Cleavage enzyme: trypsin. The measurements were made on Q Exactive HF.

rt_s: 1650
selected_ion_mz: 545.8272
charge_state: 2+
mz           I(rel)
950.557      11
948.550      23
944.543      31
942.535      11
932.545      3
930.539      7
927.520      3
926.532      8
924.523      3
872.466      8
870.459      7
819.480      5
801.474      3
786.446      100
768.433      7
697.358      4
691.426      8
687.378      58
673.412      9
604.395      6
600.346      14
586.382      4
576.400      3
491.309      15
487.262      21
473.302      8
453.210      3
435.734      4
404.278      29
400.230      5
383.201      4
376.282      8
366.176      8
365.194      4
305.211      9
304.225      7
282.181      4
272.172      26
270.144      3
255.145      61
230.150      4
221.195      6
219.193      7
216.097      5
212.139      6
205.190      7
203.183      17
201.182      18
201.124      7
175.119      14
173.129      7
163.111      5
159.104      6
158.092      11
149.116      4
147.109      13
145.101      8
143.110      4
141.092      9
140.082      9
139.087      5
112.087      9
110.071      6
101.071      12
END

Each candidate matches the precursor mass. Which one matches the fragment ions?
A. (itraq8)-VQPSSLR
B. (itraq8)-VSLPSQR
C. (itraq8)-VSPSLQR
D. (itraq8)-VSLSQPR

Candidate D. The number of matched b and y ions is 3 for A, 7 for B, 5 for C and 11 for D.

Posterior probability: 99%
Annotated peaks: {"175.12": "y1+", "272.17": "y2+", "400.23": "y3+", "487.26": "y4+", "600.35": "y5+", "687.38": "y6+", "404.28": "b1+", "491.31": "b2+", "604.40": "b3+", "691.43": "b4+", "819.48": "b5+", "158.09": "y1-NH3+", "255.15": "y2-NH3+", "383.20": "y3-NH3+", "473.30": "b2-H2O+", "586.38": "b3-H2O+", "673.41": "b4-H2O+", "801.47": "b5-H2O+", "376.28": "a1+", "576.40": "a3+", "173.13": "int. SL-CO", "201.12": "int. SL", "216.10": "int. SQ", "101.07": "imm(Q)", "112.09": "imm(R-NH3)", "305.21": "intact tag"}